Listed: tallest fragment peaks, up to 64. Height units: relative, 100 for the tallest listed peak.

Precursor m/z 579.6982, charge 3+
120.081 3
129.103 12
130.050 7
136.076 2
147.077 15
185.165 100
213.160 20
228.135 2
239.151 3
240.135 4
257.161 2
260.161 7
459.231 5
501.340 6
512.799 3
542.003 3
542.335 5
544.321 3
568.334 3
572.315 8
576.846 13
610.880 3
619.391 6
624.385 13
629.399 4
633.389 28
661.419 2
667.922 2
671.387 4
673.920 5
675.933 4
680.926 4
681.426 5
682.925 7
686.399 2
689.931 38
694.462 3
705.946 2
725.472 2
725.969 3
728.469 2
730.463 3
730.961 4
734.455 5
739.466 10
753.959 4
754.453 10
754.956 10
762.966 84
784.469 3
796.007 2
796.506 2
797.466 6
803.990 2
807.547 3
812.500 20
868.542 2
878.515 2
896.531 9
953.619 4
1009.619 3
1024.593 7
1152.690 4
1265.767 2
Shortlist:
  LVGGSTRIPKVQKLLQ, near certain
Mods: none
Precursor mass error: +3.2 ppm
Matched intensity: 63%
Bonds covered: 12 of 15
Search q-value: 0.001
Neutral mass: 1736.073 Da
Termini: one end was not made by the enzyme
Residues whose order the peaks leave open: S5-R7, P9-K10
Ion assignments: 130.050 [y1-NH3+], 147.077 [y1+], 185.165 [a2+], 213.160 [b2+], 228.135 [internal VQ], 257.161 [internal QK], 260.161 [y2+], 501.340 [y4+], 542.003 [y15+++], 542.335 [y15+++ 13C], 629.399 [y5+], 671.387 [b7+], 673.920 [b13-H2O++], 682.925 [b13++], 694.462 [internal PKVQKL], 705.946 [y12++], 728.469 [y6+], 730.463 [b14-H2O++], 730.961 [b14-H2O++ 13C], 734.455 [y13++], 739.466 [b14++], 753.959 [y14-H2O++], 754.453 [y14-NH3++], 754.956 [y14-NH3++ 13C], 762.966 [y14++], 784.469 [b8+], 796.007 [b15++], 796.506 [b15++ 13C], 803.990 [y15-NH3++], 812.500 [y15++], 953.619 [y8+], 1009.619 [b10+]

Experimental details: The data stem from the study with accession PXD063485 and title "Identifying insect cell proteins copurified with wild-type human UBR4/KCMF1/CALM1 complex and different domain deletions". This one is from Trichoplusia ni. Conditions of this sample: strain: High Five cells; material: purified recombinant human UBR4/KCMF1/CALM1 complex with copurified insect proteins; extract: HisTrap affinity and size-exclusion purification. Peptides were produced with Asp-N as the protease. Fragment spectra were generated by HCD and measured on Orbitrap Exploris 480.